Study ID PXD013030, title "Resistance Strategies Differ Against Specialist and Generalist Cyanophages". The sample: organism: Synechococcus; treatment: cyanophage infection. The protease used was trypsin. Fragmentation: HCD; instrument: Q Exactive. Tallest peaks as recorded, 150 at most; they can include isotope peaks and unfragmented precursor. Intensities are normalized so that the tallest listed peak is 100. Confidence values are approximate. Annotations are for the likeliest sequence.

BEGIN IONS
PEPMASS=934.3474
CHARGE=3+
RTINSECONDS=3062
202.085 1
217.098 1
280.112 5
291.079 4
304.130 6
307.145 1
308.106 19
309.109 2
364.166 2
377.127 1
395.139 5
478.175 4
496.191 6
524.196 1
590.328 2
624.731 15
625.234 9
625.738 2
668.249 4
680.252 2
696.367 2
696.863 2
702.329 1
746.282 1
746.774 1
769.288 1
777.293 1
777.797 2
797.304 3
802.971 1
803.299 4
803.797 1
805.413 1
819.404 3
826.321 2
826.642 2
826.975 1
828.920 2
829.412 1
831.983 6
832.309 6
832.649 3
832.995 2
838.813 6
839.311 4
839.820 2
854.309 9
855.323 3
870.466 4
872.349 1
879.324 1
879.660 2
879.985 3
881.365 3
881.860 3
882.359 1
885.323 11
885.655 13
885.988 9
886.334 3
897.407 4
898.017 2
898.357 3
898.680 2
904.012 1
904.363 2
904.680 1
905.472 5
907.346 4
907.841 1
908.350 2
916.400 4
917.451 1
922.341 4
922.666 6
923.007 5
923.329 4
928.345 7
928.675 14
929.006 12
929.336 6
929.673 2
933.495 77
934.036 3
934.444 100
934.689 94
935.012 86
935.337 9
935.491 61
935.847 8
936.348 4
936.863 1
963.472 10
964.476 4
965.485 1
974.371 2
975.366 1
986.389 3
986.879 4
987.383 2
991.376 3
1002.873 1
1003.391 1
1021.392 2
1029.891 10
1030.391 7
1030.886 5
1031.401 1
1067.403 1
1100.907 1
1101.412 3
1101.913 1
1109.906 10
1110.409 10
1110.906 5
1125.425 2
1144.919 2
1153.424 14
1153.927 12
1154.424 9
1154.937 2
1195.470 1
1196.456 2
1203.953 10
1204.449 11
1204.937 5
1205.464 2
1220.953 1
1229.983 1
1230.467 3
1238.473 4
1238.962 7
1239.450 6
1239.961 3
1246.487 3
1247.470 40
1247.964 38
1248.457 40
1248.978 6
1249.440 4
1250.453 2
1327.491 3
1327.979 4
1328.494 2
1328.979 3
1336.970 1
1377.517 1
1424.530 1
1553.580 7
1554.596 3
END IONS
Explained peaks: 280.112 is a2, 307.145 is y2, 308.106 is b2, 309.109 is b2+i, 364.166 is y3, 377.127 is b3-H2O, 395.139 is b3, 478.175 is b4-H2O, 496.191 is b4, 524.196 is y4, 624.731 is y11^2, 625.234 is y11^2+i, 625.738 is y11^2+2i, 668.249 is y6, 680.252 is y12-H2O^2, 746.282 is y13^2, 777.293 is b14^2, 797.304 is y7, 802.971 is y22^3, 803.299 is y14^2, 803.797 is y14^2+i, 831.983 is y23^3, 838.813 is y15^2, 839.311 is y15^2+i, 839.820 is y15^2+2i, 854.309 is y8, 885.323 is y24^3, 885.655 is y24^3+i, 885.988 is y24^3+2i, 907.346 is y16^2, 907.841 is y16^2+i, 908.350 is y16^2+2i, 928.345 is prec-H2O^3, 928.675 is prec-NH3^3, 929.006 is prec-NH3^3+i, 929.336 is prec-NH3^3+2i, 929.673 is prec-NH3^3+3i, 974.371 is b17^2, 986.389 is y18^2, 991.376 is y9, 1002.873 is b18^2, 1021.392 is y19-NH3^2, 1029.891 is y19^2, 1030.391 is y19^2+i, 1030.886 is y19^2+2i, 1067.403 is b19^2, 1100.907 is y20-H2O^2, 1101.412 is y20-NH3^2, 1101.913 is y20-NH3^2+i, 1109.906 is y20^2, 1110.409 is y20^2+i, 1110.906 is y20^2+2i, 1125.425 is b10, 1144.919 is y21-NH3^2, 1153.424 is y21^2, 1153.927 is y21^2+i, 1154.424 is y21^2+2i, 1196.456 is b11, 1203.953 is y22^2, 1204.449 is y22^2+i, 1230.467 is y11-H2O, 1238.473 is y23-H2O^2, 1247.470 is y23^2, 1247.964 is y23^2+i, 1248.457 is y23^2+2i, 1327.491 is y24^2, 1377.517 is y12, 1424.530 is b13, 1553.580 is b14, 1554.596 is b14+i
Candidate: FC[Carbamidomethyl]STSC[Carbamidomethyl]STGHANNEPC[Carbamidomethyl]HGEGSC[Carbamidomethyl]GC[Carbamidomethyl]K (0.99)
Modified residues: carbamidomethylation on C2, carbamidomethylation on C6, carbamidomethylation on C16, carbamidomethylation on C22 and carbamidomethylation on C24; Molecular formula: C106H161N37O43S5; Theoretical neutral mass: 2800.0153 Da; Matched intensity: 42%; Measured neutral mass: 2800.020 Da; Specificity: one end was not made by the enzyme